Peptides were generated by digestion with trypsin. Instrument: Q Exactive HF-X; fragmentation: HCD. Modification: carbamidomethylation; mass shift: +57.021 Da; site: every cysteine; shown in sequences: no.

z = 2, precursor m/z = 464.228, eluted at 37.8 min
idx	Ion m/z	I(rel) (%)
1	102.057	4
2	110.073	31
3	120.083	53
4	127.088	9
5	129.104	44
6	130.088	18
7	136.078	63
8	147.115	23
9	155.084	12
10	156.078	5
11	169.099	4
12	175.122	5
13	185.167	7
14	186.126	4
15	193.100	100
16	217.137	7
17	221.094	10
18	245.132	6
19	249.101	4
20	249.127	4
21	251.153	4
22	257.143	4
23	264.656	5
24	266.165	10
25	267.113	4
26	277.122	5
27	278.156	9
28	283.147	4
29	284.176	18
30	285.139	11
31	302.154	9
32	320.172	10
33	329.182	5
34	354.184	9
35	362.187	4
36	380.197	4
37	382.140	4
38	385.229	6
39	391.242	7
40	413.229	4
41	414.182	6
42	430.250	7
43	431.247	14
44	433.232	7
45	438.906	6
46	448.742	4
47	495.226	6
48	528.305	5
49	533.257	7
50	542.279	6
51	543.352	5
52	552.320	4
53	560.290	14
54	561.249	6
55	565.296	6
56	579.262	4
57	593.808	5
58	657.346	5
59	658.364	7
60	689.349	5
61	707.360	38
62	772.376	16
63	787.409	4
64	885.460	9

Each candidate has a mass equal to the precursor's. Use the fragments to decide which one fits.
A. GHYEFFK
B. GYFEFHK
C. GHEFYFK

It is B, GYFEFHK.

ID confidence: firm
Peaks accounted for:
m/z 102.057: immonium E
m/z 110.073: immonium H
m/z 120.083: immonium F
m/z 129.104: y1-H2O
m/z 130.088: y1-NH3
m/z 136.078: immonium Y
m/z 147.115: y1
m/z 193.100: a2
m/z 221.094: b2
m/z 249.127: int(FE-CO)
m/z 257.143: int(FH-CO)
m/z 266.165: y2-H2O
m/z 277.122: int(FE)
m/z 284.176: y2
m/z 285.139: int(FH)
m/z 354.184: y5++
m/z 414.182: int(EFH)
m/z 431.247: y3
m/z 542.279: y4-H2O
m/z 560.290: y4
m/z 561.249: int(FEFH)
m/z 689.349: y5-H2O
m/z 707.360: y5